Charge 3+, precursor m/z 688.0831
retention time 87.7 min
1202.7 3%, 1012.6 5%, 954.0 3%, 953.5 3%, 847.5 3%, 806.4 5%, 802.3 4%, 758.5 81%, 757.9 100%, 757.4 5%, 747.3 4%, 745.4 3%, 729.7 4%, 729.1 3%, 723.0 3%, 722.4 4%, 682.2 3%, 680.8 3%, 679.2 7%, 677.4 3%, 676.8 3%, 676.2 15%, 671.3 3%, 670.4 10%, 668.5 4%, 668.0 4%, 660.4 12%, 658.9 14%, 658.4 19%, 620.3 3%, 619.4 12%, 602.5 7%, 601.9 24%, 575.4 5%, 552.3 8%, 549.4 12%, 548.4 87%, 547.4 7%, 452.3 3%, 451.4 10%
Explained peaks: y1+ = 451.4, y2+ = 548.4, y3+ = 619.4, b2+ = 547.4, b7++ = 552.3, b8+ = 1202.7, b8++ = 601.9, b9++ = 658.4, b11++ = 757.9, parent-H2O+++ = 682.2, y1+ M+1 = 452.3, y2+ M+1 = 549.4, y3+ M+1 = 620.3
Plausible peptides:
#1 (tmtpro)-IENVETLVLQAPK(tmtpro) (confidence 0.99)
PTMs: a TMTpro tag on the N-terminus and a TMTpro tag on K13
Mass error: -2.7 ppm
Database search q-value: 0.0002
Source protein: Kinesin-like protein KIF20A (KIF20A, O95235)
Species: Homo sapiens
Neutral mass: 2061.227 Da

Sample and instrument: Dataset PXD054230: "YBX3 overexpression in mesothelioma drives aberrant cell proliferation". Organism of origin: Homo sapiens. Sample details: material: cultured cells; mixed conditions: mesothelioma patient-derived cell lines 7T, 8T, 13T and healthy primary control cells. The digesting enzyme was trypsin. Acquired on Orbitrap Fusion Lumos with CID. Fragment masses are of low resolution, good to about 0.5 m/z.